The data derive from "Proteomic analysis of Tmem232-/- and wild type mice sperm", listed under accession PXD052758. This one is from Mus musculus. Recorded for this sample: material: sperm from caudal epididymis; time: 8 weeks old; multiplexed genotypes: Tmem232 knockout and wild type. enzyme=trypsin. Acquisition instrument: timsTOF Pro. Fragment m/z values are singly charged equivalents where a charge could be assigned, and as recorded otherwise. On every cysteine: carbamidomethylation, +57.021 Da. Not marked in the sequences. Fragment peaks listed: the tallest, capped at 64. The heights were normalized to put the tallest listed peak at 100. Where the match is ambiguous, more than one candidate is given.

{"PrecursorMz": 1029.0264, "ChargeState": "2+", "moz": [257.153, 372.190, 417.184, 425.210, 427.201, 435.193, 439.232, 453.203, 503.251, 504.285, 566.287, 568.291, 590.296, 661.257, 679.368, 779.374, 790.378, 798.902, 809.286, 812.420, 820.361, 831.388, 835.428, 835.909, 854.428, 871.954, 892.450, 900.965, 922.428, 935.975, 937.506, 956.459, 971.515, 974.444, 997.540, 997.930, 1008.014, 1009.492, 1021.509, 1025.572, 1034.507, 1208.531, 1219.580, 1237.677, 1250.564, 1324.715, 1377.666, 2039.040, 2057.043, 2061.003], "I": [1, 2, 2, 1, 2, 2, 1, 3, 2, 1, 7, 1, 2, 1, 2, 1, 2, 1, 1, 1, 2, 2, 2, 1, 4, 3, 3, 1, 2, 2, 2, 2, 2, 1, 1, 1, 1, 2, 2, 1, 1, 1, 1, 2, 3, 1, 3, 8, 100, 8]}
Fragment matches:
372.190	y3-NH3
425.210	a4
435.193	b4-H2O
453.203	b4
503.251	y4
566.287	b5
679.368	b6
820.361	y6
935.975	y15²⁺
1034.507	y8
1237.677	b11
1250.564	y10
Putative peptide: VSEHILKESLTMWNNQK - 90%
Modified residues: none
Elemental formula: C90H145N25O28S
Monoisotopic mass: 2056.0412 Da
Matched intensity: 14%
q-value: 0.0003
Precursor neutral mass: 2056.038 Da